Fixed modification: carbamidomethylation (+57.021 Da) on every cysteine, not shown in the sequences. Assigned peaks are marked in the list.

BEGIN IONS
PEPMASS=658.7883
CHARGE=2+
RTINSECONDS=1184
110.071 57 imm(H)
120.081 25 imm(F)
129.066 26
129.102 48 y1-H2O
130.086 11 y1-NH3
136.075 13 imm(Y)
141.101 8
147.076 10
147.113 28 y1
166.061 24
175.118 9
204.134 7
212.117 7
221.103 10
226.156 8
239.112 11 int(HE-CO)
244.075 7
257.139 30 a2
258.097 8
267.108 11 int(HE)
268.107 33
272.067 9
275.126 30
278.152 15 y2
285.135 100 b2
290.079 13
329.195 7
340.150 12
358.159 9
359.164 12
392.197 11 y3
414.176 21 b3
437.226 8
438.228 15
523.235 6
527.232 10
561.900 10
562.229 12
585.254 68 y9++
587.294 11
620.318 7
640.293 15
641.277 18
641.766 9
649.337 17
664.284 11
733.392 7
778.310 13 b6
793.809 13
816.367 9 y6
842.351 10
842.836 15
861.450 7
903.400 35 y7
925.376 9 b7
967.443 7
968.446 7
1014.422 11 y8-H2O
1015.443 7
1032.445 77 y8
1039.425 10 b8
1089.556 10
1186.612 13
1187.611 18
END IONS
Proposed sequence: FHESYNFNMK
Estimated confidence: high, 99%
Elemental formula: C60H81N15O17S | Calculated monoisotopic mass: 1315.5656 Da | Precursor error: -2.7 ppm | Protein match: Histone acetyltransferase KAT7 (KAT7, O95251) | Residues: 175-184

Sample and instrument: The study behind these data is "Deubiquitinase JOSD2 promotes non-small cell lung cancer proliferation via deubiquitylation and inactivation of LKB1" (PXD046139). The origin of the sample is Homo sapiens. Sample details: material: cell lysate affinity pull-down. Protease for the digest: trypsin. Instrument = Q Exactive Plus; fragmentation = HCD.